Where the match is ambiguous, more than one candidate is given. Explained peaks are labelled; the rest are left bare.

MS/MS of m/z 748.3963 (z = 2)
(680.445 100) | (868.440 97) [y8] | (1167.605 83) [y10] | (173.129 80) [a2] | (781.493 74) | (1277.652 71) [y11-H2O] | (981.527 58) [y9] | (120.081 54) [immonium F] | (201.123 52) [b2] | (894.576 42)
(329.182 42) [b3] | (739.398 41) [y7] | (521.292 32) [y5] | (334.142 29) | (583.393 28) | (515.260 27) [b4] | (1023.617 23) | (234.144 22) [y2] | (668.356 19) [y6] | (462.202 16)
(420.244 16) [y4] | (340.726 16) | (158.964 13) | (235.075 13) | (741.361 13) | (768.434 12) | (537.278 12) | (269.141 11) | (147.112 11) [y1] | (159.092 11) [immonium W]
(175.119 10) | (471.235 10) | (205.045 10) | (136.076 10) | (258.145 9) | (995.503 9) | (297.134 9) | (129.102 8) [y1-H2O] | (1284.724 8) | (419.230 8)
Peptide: SLQWLEAFTSVSK, probability 99%
Mods: none | Chemical formula: C69H106N16O21 | Error: +4.1 ppm | Share of listed intensity explained: 60% | Protein: Uncharacterized protein (NVIE_027290, A0A060HPE4) | Protein's organism: Nitrososphaera viennensis

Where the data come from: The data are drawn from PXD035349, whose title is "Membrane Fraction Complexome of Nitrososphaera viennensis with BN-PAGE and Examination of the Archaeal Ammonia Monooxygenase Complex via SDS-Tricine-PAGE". The sample was obtained from Nitrososphaera viennensis EN76. Sample conditions: strain: EN76; material: membrane fraction; medium: freshwater medium with ammonium chloride and pyruvate; setting: continuous bioreactor culture; extract: n-dodecyl-beta-D-maltoside solubilised membrane proteins, gel bands. Cleaved with trypsin. Instrument: Q Exactive HF. Multiply charged fragments may be listed at their singly charged m/z, since the data were charge-deconvoluted.